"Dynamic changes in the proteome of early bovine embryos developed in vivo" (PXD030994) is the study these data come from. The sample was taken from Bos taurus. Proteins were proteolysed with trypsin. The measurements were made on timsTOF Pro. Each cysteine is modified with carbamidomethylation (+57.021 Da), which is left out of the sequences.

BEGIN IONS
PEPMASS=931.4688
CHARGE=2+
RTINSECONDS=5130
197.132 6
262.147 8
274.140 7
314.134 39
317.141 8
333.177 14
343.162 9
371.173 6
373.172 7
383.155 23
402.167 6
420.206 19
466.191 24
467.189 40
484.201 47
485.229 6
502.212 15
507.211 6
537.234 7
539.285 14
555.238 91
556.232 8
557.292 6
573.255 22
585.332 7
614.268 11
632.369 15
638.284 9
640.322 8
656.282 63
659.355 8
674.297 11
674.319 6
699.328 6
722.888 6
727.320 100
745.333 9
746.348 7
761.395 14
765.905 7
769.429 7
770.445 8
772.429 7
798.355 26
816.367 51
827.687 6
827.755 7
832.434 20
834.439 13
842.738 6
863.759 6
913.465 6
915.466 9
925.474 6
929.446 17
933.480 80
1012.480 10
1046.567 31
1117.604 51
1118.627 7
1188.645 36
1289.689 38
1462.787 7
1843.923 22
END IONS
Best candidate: [Acetyl]-AAESTATAAITAELVSADK
Confidence: very strong, 99%
Mods: acetylation on the N-terminus
Calculated monoisotopic mass: 1860.9317 Da
Error: -4.6 ppm
Cleavages seen: 12 of 18
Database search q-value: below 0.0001
From protein: Nuclear autoantigenic sperm protein (NASP, Q2T9P4)
Protein's organism: Bos taurus
Fragment ions: 274.14 int TAT | 314.13 b3 | 333.18 y3 | 373.17 int VSAD | 383.16 b4-H2O | 420.21 y4 | 484.20 b5-H2O | 502.21 b5 | 555.24 b6-H2O | 573.26 b6 | 632.37 y6 | 656.28 b7-H2O | 674.30 b7 | 722.89 y15-NH3^2+ | 727.32 b8-H2O | 745.33 b8 | 761.40 y7 | 765.91 y16-H2O^2+ | 798.36 b9-H2O | 816.37 b9 | 832.43 y8 | 915.47 y9-H2O | 929.45 b10 | 933.48 y9 | 1012.48 b11-H2O | 1046.57 y10 | 1117.60 y11 | 1188.65 y12 | 1289.69 y13